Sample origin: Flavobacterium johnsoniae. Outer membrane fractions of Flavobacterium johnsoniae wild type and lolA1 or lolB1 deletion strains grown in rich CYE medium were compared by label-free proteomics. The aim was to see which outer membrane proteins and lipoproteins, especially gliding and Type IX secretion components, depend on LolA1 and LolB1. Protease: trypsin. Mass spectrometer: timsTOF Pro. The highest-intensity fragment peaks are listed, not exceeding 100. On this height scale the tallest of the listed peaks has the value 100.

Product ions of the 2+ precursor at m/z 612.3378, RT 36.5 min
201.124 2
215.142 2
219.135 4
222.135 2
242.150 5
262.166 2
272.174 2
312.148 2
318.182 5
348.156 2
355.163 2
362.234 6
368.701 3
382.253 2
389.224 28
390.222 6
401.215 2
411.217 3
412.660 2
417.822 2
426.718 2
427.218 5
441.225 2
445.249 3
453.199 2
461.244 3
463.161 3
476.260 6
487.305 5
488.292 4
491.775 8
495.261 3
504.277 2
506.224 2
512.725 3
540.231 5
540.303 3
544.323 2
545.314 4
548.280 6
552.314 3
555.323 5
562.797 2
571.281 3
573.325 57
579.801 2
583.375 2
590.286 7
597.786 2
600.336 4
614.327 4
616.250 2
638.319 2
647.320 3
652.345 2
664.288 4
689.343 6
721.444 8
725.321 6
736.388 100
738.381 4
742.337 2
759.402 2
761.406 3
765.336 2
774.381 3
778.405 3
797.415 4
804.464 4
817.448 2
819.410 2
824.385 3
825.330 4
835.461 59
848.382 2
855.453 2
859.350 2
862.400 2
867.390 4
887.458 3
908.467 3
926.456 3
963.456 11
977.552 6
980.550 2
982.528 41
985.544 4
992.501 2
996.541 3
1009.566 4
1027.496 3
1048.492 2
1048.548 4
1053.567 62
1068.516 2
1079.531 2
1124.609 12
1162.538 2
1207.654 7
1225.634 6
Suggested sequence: VAAFVYPSIEK
ID confidence: 0.99
Runners-up: none found
Formula: C59H90N12O16; Mass error: +1.0 ppm; Intensity explained: 60%; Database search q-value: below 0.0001
Peak annotations: {"y5": 573.33, "y6 +Y": 736.39, "y6^2": 368.70, "y7 +V": 835.46, "y8 +F": 982.53, "y8^2": 491.78, "y9 +A": 1053.57, "y10 +A": 1124.61, "y10^2": 562.80, "b3 +VAA": 242.15, "b4 +F": 389.22, "b5 +V": 488.29, "y5-18": 555.32, "y7-18": 817.45, "int. SI": 201.12, "int. AFV": 318.18, "int. YPS": 348.16, "int. PSIE": 427.22, "int. YPSI": 461.24}